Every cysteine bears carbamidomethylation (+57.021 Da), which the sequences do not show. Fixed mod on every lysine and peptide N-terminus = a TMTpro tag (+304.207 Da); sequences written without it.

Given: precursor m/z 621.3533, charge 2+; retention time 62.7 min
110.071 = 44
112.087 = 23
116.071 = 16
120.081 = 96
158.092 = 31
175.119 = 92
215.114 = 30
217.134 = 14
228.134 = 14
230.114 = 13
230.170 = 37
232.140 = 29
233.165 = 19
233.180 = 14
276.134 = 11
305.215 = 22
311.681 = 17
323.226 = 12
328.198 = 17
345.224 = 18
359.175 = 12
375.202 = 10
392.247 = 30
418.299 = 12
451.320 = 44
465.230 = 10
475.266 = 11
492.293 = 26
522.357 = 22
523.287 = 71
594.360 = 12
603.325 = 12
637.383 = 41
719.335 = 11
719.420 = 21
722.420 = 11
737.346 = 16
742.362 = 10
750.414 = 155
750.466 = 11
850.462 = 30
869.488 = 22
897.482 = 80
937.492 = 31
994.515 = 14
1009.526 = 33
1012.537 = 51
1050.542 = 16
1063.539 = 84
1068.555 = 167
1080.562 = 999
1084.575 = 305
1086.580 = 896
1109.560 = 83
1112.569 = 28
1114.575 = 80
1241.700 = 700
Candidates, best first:
- SMVQFIGR (confidence 0.99)
Mods: only the fixed ones; Monoisotopic mass: 1240.6923 Da; Error: -0.2 ppm; Intensity explained: 32%; Backbone bonds with an ion: 6 of 7; Precursor neutral mass: 1240.692 Da
Peaks accounted for: 175.12 [y1], 232.14 [y2], 345.22 [y3], 492.29 [y4], 719.42 [y6], 850.46 [y7], 392.25 [b1], 523.29 [b2], 750.41 [b4], 897.48 [b5], 158.09 [y1-NH3], 215.11 [y2-NH3], 328.20 [y3-NH3], 475.27 [y4-NH3], 603.33 [y5-NH3], 594.36 [a3], 722.42 [a4], 869.49 [a5], 1241.70 [precursor], 112.09 [imm. R-NH3], 120.08 [imm. F], 305.22 [intact tag]

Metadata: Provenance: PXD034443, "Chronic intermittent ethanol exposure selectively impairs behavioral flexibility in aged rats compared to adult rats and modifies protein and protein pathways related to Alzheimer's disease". The sample derives from Rattus norvegicus. Sample conditions: material: hippocampus; time: young adult (8 weeks old at start); tmt mix: ethanol gavage and water gavage rats; fraction: 13. Proteins were proteolysed with trypsin. Tandem mass spectra were obtained on Q Exactive HF.